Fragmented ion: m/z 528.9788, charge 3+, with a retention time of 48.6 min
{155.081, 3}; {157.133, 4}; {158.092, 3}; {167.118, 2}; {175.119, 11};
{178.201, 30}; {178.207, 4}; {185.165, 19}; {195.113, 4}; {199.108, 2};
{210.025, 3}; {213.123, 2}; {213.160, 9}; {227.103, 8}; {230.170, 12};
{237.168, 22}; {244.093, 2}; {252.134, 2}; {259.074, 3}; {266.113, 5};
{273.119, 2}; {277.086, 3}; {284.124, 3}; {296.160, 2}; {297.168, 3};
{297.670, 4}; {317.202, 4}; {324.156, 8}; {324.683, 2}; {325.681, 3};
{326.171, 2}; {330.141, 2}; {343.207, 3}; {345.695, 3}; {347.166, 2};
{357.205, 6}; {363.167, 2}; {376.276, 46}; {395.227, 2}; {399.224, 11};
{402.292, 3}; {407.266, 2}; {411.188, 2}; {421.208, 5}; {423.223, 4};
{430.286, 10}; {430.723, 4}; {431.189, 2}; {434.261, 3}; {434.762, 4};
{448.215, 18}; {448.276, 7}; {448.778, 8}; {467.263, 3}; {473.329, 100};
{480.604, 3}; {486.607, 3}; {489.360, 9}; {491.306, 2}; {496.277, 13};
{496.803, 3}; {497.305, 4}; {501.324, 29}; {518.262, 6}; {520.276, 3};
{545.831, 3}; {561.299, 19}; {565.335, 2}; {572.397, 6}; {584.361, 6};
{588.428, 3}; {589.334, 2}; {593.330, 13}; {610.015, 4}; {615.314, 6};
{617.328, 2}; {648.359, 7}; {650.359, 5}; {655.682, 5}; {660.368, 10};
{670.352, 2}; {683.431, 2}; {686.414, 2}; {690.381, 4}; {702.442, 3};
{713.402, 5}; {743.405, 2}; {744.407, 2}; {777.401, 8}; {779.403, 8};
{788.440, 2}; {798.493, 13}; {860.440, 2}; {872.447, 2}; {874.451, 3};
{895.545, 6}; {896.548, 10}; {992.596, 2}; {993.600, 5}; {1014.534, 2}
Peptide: LVEGPPPPPEVPK(+229.16) (99%)
Calculated monoisotopic mass: 1583.9126 Da | Intensity explained: 53% | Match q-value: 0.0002
Ion assignments: y1 at 376.276 | y2 at 473.329 | y2²⁺ at 237.168 | y3 at 572.397 | y5 at 798.493 | y6 at 895.545 | y6²⁺ at 448.276 | y7 at 992.596 | y7²⁺ at 496.803 | b2 at 213.160 | b4 at 399.224 | b5 at 496.277 | b6 at 593.330 | b7 at 690.381 | y4-H2O at 683.431 | a2 at 185.165 | a6 at 565.335 | GP internal at 155.081 | PP-CO internal at 167.118 | PP internal at 195.113 | PE-CO internal at 199.108 | PE internal at 227.103 | GPP internal at 252.134 | EGP-H2O internal at 266.113 | EGP internal at 284.124 | PPE internal at 324.156 | PEV internal at 326.171 | PPPE internal at 421.208 | PPEV internal at 423.223 | PPPPE internal at 518.262 | PPPEV internal at 520.276 | PPPPPE internal at 615.314 | PPPPEV internal at 617.328 | intact tag at 230.170 | y6²⁺ 13C at 448.778 | y7²⁺ 13C at 497.305

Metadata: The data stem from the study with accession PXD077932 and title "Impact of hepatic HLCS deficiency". The sample was sourced from Mus musculus. Sample conditions: run type: fraction series; material: liver; genotype: Hlcs floxed; time: 24 h fasted; tmt mix: eGFP-injected control and iCre-injected Hlcs liver knockout; fraction: 19. Proteolytic enzyme: trypsin. Acquisition: HCD on Orbitrap Fusion Lumos.